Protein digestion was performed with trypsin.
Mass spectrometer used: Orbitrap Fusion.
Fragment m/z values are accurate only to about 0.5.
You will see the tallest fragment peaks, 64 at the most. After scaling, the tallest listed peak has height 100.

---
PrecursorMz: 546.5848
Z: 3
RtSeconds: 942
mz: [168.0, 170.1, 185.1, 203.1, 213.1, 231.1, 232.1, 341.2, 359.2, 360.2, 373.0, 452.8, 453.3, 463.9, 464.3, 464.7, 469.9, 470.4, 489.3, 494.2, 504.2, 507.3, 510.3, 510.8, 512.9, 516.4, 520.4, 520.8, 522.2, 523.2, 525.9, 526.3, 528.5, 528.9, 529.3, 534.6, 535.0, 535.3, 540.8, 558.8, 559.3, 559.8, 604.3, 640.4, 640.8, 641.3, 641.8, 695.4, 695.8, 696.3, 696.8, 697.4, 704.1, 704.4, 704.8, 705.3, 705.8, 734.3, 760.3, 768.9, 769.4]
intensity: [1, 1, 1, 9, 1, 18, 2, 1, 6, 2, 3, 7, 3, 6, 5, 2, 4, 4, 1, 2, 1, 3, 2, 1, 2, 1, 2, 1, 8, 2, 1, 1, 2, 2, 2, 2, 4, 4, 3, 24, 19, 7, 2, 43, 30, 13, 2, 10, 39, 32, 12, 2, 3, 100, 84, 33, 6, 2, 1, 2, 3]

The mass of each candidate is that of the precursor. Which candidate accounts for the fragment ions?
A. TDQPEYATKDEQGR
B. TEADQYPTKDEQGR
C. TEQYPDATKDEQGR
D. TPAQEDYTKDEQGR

Answer: C (TEQYPDATKDEQGR).

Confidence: 0.99
Annotation:
| m/z | ion |
|---|---|
| 203.1 | a2 |
| 231.1 | b2 |
| 359.2 | b3 |
| 452.8 | y8^2 |
| 522.2 | b4 |
| 523.2 | b4+i |
| 558.8 | y10^2 |
| 704.8 | y12^2 |
| 768.9 | y13^2 |